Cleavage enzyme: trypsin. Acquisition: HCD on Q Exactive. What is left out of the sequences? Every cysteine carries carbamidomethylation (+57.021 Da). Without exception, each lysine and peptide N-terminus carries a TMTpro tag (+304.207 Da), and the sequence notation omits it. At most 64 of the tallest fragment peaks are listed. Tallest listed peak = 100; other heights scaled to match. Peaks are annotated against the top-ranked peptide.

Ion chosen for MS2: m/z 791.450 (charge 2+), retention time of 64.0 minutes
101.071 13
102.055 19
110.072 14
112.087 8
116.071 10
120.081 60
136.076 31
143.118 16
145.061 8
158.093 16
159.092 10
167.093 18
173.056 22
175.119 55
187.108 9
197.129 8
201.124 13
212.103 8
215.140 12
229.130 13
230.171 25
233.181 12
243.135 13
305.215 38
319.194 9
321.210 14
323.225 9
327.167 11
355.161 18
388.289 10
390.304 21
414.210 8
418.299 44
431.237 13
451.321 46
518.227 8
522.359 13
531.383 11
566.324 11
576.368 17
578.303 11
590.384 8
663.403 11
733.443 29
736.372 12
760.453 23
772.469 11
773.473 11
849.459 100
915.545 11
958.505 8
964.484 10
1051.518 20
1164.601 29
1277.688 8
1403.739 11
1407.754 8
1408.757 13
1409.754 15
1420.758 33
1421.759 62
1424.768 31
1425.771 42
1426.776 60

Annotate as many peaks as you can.
112.087  imm. R-NH3
120.081  imm. F
158.093  y1-NH3
175.119  y1
229.130  y2-NH3
305.215  whole tag
390.304  a1
414.210  y5-NH3
418.299  b1
431.237  y5
531.383  b2
578.303  y6
733.443  b4
736.372  y8
849.459  y9
915.545  b6-H2O
964.484  y10
1051.518  y11
1164.601  y12

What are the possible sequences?
LLSDLSAFGGAAR - firm